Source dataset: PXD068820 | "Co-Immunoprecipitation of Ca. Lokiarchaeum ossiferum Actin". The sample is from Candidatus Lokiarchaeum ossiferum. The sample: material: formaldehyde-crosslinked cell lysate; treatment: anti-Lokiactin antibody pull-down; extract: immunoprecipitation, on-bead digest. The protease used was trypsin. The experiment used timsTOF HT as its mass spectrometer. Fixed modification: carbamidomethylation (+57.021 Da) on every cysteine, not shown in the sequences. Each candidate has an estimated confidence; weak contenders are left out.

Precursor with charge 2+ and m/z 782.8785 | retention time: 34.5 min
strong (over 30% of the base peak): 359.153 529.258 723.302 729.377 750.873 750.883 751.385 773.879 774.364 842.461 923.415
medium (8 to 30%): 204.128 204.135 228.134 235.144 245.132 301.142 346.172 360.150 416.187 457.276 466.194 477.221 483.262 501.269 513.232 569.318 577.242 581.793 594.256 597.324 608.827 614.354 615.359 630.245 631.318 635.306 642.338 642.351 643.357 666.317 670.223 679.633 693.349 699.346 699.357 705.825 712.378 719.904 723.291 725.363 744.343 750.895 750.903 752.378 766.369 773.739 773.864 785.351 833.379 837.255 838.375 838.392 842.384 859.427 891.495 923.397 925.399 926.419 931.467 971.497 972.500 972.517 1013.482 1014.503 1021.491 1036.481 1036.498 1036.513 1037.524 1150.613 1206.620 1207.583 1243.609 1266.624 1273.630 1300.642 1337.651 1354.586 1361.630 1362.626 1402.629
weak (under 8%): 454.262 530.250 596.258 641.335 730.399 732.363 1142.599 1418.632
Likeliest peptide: KDDGILSLEQM[Oxidation]DGK
Match confidence: secure
Modifications: oxidation on M11
Calculated mass: 1563.7450 Da
Precursor error: -1.7 ppm
Residues the ladder does not order: K1-D3, G4-I5, M11-D12
Annotated peaks:
204.135	y2
359.153	b3
466.194	y4
501.269	a5
529.258	b5
594.256	y5
614.354	a6
642.351	b6
723.302	y6
729.377	b7
750.883	parent-CH4SO++
773.879	parent-H2O++
774.364	parent-NH3++
842.461	b8
923.415	y8
971.497	b9
972.500	y9-CH4SO
1036.498	y9
1142.599	y11-CH4SO
1206.620	y11
1361.630	b12
1362.626	b12 isotope
1418.632	b13